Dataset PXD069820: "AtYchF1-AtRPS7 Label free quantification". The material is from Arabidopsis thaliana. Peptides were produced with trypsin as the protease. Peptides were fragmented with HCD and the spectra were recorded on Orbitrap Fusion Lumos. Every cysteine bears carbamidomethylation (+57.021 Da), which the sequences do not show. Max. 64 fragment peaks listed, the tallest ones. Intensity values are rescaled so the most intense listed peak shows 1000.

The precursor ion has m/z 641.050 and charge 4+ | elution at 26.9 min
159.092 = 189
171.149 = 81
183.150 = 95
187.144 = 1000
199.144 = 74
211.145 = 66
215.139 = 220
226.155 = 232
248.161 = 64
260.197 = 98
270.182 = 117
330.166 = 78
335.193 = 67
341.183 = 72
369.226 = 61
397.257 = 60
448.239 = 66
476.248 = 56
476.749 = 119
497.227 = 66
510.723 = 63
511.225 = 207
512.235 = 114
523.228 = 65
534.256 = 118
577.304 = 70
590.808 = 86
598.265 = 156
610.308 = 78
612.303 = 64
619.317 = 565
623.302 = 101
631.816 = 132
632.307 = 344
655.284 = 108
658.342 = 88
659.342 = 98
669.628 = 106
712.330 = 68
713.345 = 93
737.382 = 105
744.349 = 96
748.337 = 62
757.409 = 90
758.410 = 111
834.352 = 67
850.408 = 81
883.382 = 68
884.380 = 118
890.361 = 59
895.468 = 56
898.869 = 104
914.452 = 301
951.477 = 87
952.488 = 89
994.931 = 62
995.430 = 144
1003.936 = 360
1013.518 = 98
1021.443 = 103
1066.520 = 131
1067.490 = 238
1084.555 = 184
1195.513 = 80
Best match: TLDPKPIEGDWNGAGCHTNYSTK, 0.99
Calculated monoisotopic mass: 2560.1653 Da; Share of listed intensity explained: 39%; Backbone bonds with an ion: 13 of 22; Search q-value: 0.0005; Observed mass: 2560.171 Da; Residues whose order the peaks leave open: T1-L2, P6-I7, G9-W11, G13-C16, N19-Y20, T22-K23
Fragment assignments: 159.092 is y3-H2O^2+, 187.144 is a2, 215.139 is b2, 248.161 is y2, 330.166 is b3, 335.193 is y3, 341.183 is int DPK, 512.235 is int PIEGD, 598.265 is y11^2+, 612.303 is y5, 655.284 is y12^2+, 669.628 is y18^3+, 712.330 is y19^3+, 713.345 is y6, 834.352 is y15^2+, 850.408 is y7, 890.361 is y16-NH3^2+, 898.869 is y16^2+, 994.931 is y18-H2O^2+, 995.430 is y18-NH3^2+, 1003.936 is y18^2+, 1195.513 is y11